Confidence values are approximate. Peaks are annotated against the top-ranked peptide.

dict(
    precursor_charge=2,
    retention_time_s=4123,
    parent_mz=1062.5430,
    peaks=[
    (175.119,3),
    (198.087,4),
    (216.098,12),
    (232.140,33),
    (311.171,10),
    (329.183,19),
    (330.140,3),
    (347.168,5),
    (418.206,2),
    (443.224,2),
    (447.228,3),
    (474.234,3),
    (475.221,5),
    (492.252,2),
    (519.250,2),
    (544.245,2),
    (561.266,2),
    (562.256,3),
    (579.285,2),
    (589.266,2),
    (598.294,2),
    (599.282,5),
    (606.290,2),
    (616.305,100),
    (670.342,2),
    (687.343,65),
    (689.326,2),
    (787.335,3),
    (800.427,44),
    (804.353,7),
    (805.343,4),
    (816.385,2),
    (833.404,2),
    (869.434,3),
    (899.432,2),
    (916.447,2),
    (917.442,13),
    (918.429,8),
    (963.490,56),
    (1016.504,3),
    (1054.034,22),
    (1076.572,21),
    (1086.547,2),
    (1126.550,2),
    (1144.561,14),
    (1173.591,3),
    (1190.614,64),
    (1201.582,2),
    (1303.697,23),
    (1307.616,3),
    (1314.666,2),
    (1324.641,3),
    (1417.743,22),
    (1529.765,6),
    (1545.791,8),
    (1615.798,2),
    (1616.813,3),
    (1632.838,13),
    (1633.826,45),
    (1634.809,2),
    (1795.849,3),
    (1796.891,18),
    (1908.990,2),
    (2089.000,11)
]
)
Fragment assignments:
* 175.119 = y1+ +R
* 232.140 = y2+ +G
* 347.168 = y3+ +D
* 418.206 = y4+ +A
* 519.250 = y5+ +T
* 616.305 = y6+ +P
* 687.343 = y7+ +A
* 800.427 = y8+ +L
* 963.490 = y9+ +Y
* 1076.572 = y10+ +L
* 1190.614 = y11+ +N
* 1303.697 = y12+ +I
* 1417.743 = y13+ +N
* 1545.791 = y14+ +Q
* 1632.838 = y15+ +S
* 1908.990 = y17+ +LY
* 216.098 = b2+ +QS
* 329.183 = b3+ +L
* 492.252 = b4+ +Y
* 579.285 = b5+ +S
* 1324.641 = b11+
* 330.140 = y3-NH3+
* 598.294 = y6-H2O+
* 599.282 = y6-NH3+
* 1173.591 = y11-NH3+
* 1615.798 = y15-NH3+
* 198.087 = b2-H2O+
* 311.171 = b3-H2O+
* 474.234 = b4-H2O+
* 475.221 = b4-NH3+
* 561.266 = b5-H2O+
* 562.256 = b5-NH3+
* 689.326 = b6-H2O+
* 804.353 = b7-NH3+
* 916.447 = b8-H2O+
* 917.442 = b8-NH3+
* 1144.561 = b10-NH3+
* 1307.616 = b11-NH3+
* 1054.034 = precursor-NH3++
* 443.224 = int SQNI
* 1616.813 = y15-NH3+ 13C
Candidate peptides:
* QSLYSQNINLYLAPTADGR (0.99)
Mods: none; Monoisotopic mass: 2123.0647 Da; Precursor mass error: +3.2 ppm; Matched intensity: 83%; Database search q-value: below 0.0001; From protein: CN hydrolase domain-containing protein (SMACR_04139, A0A8S8ZP07)

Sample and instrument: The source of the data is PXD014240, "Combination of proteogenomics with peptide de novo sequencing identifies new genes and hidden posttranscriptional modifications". Sample organism: Sordaria macrospora. Protease for the digest: trypsin.